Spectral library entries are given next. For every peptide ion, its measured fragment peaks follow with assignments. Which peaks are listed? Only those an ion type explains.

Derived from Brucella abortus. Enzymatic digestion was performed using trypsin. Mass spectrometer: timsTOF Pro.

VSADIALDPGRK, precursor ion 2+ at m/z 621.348
    274.102:3 = internal-SAD
    286.187:2 = y2-NH3
    373.172:25 = b4
    378.719:4 = y7^2+
    387.187:5 = internal-SADI
    435.262:6 = y8^2+
    457.289:69 = y4
    468.241:2 = b5-H2O
    486.260:8 = b5
    492.774:3 = y9^2+
    528.292:12 = y10^2+
    539.285:10 = b6-H2O
    571.815:10 = y11^2+
    642.381:3 = a7
    667.388:3 = y6-H2O
    670.373:2 = b7
    685.395:9 = y6
    756.437:62 = y7
    757.412:3 = a8
    785.402:15 = b8
    869.521:12 = y8
    984.543:3 = y9
    1055.576:3 = y10
    1142.619:31 = y11
    1241.689:100 = prec
Confidence in the match: secure, 99%

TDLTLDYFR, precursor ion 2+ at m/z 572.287
    302.174:6 = a3
    330.168:3 = b3
    431.209:8 = b4
    485.250:19 = y3
    544.297:3 = b5
    563.276:2 = prec-H2O^2+
    600.276:55 = y4
    713.361:23 = y5
    814.408:100 = y6
    927.497:25 = y7
Confidence in the match: secure, 99%

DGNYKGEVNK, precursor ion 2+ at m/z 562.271
    244.128:4 = y2-NH3
    261.158:5 = y2
    270.071:4 = b3-NH3
    287.099:3 = b3
    422.167:8 = a4
    450.159:3 = b4
    504.756:6 = y9^2+
    505.260:7 = y9^2+ M+1
    546.288:11 = y5
    553.763:15 = prec-NH3^2+
    657.354:3 = y6-NH3
    674.377:2 = y6
    746.300:2 = b7-H2O
    764.322:3 = b7
    837.448:9 = y7
    863.378:4 = b8
    1123.536:100 = prec
Confidence in the match: secure, 99%

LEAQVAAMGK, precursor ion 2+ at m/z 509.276
    215.138:6 = a2
    243.134:9 = b2
    314.172:13 = b3
    329.147:3 = internal-EAQ
    335.175:13 = y3
    406.210:13 = y4
    428.216:4 = internal-EAQV
    477.249:47 = y5
    576.319:72 = y6
    687.349:11 = y7-NH3
    704.376:41 = y7
    758.384:6 = y8-NH3
    775.413:100 = y8
    886.447:3 = y9-H2O
    904.456:37 = y9
Confidence in the match: secure, 99%